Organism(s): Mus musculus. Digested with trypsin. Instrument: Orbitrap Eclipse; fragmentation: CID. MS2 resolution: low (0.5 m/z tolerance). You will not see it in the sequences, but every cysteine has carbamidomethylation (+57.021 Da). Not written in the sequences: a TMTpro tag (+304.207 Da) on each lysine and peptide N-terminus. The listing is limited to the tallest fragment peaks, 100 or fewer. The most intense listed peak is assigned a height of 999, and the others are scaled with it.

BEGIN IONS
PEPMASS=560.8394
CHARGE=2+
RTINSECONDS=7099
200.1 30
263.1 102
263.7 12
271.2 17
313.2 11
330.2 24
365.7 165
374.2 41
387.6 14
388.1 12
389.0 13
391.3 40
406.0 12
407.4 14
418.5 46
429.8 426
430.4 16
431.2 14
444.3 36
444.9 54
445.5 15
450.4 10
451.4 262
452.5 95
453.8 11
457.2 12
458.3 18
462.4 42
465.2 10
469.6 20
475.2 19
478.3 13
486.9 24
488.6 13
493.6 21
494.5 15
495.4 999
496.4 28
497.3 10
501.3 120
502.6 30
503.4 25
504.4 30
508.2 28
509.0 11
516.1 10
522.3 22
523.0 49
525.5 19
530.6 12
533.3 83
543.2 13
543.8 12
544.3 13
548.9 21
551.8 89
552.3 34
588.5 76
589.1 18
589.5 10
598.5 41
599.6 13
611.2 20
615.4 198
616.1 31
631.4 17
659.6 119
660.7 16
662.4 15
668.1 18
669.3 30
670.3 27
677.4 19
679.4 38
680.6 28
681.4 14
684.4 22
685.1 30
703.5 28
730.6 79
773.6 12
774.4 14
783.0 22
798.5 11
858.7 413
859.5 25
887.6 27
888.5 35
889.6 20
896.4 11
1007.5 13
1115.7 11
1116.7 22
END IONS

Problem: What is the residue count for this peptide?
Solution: Residues: 8.

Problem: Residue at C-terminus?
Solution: Leucine or isoleucine, i.e. L/I.

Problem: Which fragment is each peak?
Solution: y2 +ML 263.1; y3 +Q 391.3; y4 +A 462.4; y5 +A 533.3; y7 +GI 703.5; b1 +I 418.5; b3 +GI 588.5; b4 +A 659.6; b5 +A 730.6; b6 +Q 858.7; y4-18 444.3; precursor-18^2+ 551.8; b4 isotope 660.7; b6 isotope 859.5

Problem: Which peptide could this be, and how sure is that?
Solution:
- IGIAAQML, very high, 99%

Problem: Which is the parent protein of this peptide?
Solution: Short/branched chain specific acyl-CoA dehydrogenase, mitochondrial (Acadsb, Q9DBL1), residues 295 to 302.